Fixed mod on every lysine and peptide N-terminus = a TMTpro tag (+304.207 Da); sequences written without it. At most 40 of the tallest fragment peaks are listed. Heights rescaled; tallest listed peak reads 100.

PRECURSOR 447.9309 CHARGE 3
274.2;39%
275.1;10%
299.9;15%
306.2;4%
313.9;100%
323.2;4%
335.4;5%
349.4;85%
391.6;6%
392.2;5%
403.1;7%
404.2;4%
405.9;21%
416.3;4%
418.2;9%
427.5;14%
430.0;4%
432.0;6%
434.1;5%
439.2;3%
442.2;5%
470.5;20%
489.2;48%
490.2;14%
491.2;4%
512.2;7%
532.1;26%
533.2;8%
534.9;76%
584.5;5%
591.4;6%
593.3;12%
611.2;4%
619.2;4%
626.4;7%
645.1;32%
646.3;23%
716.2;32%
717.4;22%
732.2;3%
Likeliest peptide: LAHAIEEVR (firm)
Mods: only the fixed ones
Molecular formula: C53[13C]7H101N15[15N]2O17
Calculated monoisotopic mass: 1340.7737 Da
Mass error: -2.1 ppm
Matched intensity: 76%
Bond coverage: 7 of 8
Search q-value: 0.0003
Observed mass: 1340.771 Da
Stretches of unproven order: V8-R9
Annotated peaks: y2 (274.2), b3++ (313.9), y5++ (323.2), b4++ (349.4), y3 (403.1), b5++ (405.9), b1 (418.2), y7++ (427.5), b6++ (470.5), b2 (489.2), b2 iso1 (490.2), y4 (532.1), y4 iso1 (533.2), b7++ (534.9), b3 (626.4), y5 (645.1), y6 (716.2)

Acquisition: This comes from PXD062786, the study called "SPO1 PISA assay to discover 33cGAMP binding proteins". The origin of the sample is Bacillus phage SPO1. The sample: material: phage-infected cell lysate; extract: soluble protein after heat treatment (PISA); multiplexed conditions: buffer control, 3′3′-cGAMP 200 µM, 3′3′-cGG 200 µM; heat gradient 48–58 °C. Proteins were proteolysed with trypsin. MS/MS on Orbitrap Eclipse, fragmentation by CID. Fragment m/z values are accurate only to about 0.5.